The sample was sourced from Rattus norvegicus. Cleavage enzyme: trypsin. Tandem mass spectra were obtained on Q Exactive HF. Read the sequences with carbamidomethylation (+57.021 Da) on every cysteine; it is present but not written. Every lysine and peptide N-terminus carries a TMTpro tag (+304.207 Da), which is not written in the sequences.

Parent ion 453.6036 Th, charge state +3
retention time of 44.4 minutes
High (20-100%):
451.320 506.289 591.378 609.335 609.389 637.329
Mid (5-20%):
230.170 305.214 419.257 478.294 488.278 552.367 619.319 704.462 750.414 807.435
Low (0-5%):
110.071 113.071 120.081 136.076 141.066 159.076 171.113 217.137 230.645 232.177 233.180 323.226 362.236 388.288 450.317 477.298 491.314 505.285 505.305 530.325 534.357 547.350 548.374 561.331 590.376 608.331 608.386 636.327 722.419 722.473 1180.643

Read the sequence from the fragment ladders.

Precursor: m/z 453.6036; charge: 3+; neutral mass: 1357.789 Da.

The y ladder begins at 19.018 (water plus a proton) and is read from the C-terminus:
y1 451.320: +432.302 = K(+304.21)
y2 552.367: +101.047 = T
y3 609.389: +57.022 = G
y4 722.473: +113.084 = L/I
Final y -> MH+: 636.32 = an open gap

With a proton (1.007) as the starting point, the b ladder from the N-terminus reads:
b1 362.236: +361.229 = G with the terminal +304.21
b2 419.257: +57.021 = G
b3 506.289: +87.032 = S
b4 637.329: +131.040 = M
b5 750.414: +113.085 = L/I
b6 807.435: +57.021 = G
From the end of the b ladder to the whole peptide (MH+, less water): 533.35 = a gap that may be K(+304.21) + T (this step gives no order)

Match: GGSMLGTK, calculated mass 1357.788 Da. Caveat: nothing in these steps tells L from I.

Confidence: 99%
Fragment matches: b_3 (506.29); b_4 (637.33); y_3-H2O (591.38); y_1 (451.32); y_3 (609.39); a_4 (609.34); b_3-H2O (488.28); y_2 (552.37); a_3 (478.29); b_4-H2O (619.32); y_4-H2O (704.46); b_2 (419.26); whole tag (305.21); b_5 (750.41); b_6 (807.44); y_2-H2O (534.36); y_4 (722.47); a_5 (722.42); int GT (159.08); b_1 (362.24); int LG (171.11); int GT-H2O (141.07)